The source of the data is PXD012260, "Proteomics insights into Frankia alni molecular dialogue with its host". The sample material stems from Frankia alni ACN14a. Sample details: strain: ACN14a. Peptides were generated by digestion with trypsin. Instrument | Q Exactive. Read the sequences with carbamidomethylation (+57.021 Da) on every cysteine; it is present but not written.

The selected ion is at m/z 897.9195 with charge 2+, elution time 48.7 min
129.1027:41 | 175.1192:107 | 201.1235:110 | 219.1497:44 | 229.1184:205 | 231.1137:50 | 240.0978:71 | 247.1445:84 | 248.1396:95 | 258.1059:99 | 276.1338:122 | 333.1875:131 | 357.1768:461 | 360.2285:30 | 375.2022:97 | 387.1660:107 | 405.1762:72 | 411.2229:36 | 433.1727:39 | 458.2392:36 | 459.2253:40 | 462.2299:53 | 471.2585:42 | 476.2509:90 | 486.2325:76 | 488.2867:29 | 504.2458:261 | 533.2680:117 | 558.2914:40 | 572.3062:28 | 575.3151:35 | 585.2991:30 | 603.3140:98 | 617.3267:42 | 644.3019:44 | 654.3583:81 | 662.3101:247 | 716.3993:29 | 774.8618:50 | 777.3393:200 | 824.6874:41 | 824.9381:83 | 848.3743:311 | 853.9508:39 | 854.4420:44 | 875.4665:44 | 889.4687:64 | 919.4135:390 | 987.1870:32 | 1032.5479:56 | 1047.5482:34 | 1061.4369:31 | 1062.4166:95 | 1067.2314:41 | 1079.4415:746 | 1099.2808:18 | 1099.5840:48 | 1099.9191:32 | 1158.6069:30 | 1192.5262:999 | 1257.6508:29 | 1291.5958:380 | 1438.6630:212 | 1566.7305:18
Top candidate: VEQFVLCAADEAESAR (0.99)
Modifications: only the fixed ones
Elemental formula: C75H119N21O28S
Backbone bonds with an ion: 13 of 15
Species: Frankia alni
Observed mass: 1793.824 Da
Order taken from the database: V1-E2, S14-A15
Labelled peaks: 1192.5262 -> y11; 1079.4415 -> y10; 357.1768 -> b3; 919.4135 -> y9; 1291.5958 -> y12; 848.3743 -> y8; 504.2458 -> b4; 662.3101 -> y6; 1438.6630 -> y13; 229.1184 -> b2; 777.3393 -> y7; 333.1875 -> y3; 276.1338 -> internal-QF; 533.2680 -> y5; 201.1235 -> a2; 175.1192 -> y1; 387.1660 -> internal-EQF-H2O; 603.3140 -> b5; 375.2022 -> internal-QFV; 248.1396 -> internal-QF-CO; 1062.4166 -> y10-NH3; 476.2509 -> a4; 247.1445 -> internal-FV; 486.2325 -> b4-H2O; 405.1762 -> internal-EQF; 462.2299 -> y4; 774.8618 -> y14-H2O++; 644.3019 -> y6-H2O; 219.1497 -> internal-FV-CO; 575.3151 -> a5; 1061.4369 -> y10-H2O; 585.2991 -> b5-H2O; 360.2285 -> internal-FVL; 488.2867 -> internal-QFVL; 716.3993 -> b6; 1566.7305 -> y14